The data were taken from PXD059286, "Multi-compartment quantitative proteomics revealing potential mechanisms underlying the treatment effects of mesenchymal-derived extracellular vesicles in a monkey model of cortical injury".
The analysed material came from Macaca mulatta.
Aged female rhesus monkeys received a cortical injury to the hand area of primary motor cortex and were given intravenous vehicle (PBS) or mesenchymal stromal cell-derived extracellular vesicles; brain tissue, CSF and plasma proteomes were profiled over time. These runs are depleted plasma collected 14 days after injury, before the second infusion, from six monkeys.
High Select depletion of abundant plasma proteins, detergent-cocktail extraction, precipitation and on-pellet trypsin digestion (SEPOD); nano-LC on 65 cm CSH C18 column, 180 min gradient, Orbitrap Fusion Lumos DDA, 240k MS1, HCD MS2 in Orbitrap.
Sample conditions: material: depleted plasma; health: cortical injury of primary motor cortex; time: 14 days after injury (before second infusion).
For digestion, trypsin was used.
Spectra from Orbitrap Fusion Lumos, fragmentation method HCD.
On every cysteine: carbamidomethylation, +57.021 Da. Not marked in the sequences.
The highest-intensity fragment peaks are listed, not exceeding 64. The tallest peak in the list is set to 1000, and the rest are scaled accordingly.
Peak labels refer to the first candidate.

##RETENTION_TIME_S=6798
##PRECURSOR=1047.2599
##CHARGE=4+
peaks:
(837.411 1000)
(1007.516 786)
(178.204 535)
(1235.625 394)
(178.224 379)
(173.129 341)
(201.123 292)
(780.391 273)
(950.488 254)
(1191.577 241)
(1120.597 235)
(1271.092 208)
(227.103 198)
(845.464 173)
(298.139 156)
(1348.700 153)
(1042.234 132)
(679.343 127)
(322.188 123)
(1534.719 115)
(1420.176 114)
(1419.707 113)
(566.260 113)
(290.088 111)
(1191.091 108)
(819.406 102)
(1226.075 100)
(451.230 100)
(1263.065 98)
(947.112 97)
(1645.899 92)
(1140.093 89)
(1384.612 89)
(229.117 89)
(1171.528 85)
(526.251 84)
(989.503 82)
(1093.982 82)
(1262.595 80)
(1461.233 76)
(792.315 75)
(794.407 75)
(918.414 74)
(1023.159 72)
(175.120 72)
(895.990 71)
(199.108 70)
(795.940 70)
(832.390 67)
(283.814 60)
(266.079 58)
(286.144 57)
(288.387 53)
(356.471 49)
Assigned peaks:
y_7 837.411
y_9 1007.516
y_11 1235.625
a_2 173.129
b_2 201.123
y_6 780.391
y_8 950.488
y_10 1120.597
b_24^2 1271.092
PE internal 227.103
b_16^2 845.464
PEA internal 298.139
y_12 1348.700
y_5 679.343
y_2 322.188
y_4 566.260
b_23^2 1191.091
y_7-18 819.406
y_3 451.230
EV internal 229.117
PEAID internal 526.251
y_9-18 989.503
b_24-17^2 1262.595
y_1 175.120
b_17^2 895.990
PE-28 internal 199.108
b_15^2 795.940
Suggested sequence: TVIGPDGHKEVTKEVVTSEDGSDCPEAIDLGIGTLDEFR, probability 90%
PTMs: only the fixed ones
Formula: C178H285N47O67S
Calculated monoisotopic mass: 4185.0060 Da
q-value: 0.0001
Observed mass: 4185.010 Da
Order not shown by the fragments: T1-V2, I3-V15, S18-D23, P25-A27